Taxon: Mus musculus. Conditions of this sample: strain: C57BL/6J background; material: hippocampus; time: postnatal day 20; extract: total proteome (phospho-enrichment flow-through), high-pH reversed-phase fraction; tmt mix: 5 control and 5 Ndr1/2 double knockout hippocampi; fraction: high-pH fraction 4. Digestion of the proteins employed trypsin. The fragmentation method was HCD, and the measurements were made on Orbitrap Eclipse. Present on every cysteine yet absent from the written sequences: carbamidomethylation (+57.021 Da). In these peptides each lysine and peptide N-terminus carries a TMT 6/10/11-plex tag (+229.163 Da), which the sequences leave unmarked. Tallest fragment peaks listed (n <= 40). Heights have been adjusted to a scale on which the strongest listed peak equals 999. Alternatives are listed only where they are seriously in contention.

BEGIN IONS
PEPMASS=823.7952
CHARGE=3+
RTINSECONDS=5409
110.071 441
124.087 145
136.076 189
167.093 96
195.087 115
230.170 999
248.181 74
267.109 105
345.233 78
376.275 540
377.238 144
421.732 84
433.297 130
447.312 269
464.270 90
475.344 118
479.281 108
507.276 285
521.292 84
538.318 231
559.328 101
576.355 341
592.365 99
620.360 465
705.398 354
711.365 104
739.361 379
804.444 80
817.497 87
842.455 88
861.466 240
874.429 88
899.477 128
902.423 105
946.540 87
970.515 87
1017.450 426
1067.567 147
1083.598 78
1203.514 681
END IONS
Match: GGYIPSGPITTIHENEVVK
ID confidence: very high, 99%
PTMs: only the fixed ones | Molecular formula: C106[13C]8H183N25[15N]2O33 | Theoretical neutral mass: 2468.3681 Da | Organism: Mus musculus | Order not fixed by the main ion series: G1-Y3, P5-S6, P8-I12, N15-V17
Assignments: imm. H = 110.071, imm. Y = 136.076, whole tag = 230.170, y1 = 376.275, y2 = 475.344, a3 = 479.281, b3 = 507.276, a4 = 592.365, b4 = 620.360, b6 = 804.444, y5 = 817.497, b7 = 861.466, y6 = 946.540, y7 = 1083.598